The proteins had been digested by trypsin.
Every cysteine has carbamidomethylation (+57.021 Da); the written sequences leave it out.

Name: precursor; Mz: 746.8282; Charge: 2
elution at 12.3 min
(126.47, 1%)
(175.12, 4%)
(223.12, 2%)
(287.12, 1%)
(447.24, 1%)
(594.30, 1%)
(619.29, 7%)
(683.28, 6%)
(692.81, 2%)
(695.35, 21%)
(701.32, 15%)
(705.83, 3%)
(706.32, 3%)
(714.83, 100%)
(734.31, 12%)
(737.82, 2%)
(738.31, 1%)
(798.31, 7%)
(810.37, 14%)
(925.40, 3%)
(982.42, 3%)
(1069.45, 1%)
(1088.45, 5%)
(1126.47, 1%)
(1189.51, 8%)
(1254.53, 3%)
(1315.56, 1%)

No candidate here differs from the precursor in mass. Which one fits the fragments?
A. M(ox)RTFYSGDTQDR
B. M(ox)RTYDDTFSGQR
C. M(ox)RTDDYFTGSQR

M(ox)RTYDDTFSGQR (B).

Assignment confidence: secure, 99%
Assignments: 175.12 (y1), 447.24 (y4), 594.30 (y5), 695.35 (y6), 810.37 (y7), 925.40 (y8), 1189.51 (y10), 683.28 (b5), 798.31 (b6), 287.12 (b2-NH3), 619.29 (b5-CH4SO), 734.31 (b6-CH4SO), 982.42 (b8-CH4SO), 1069.45 (b9-CH4SO), 1254.53 (b11-CH4SO), 714.83 (parent-CH4SO++), 737.82 (parent-H2O++), 738.31 (parent-NH3++)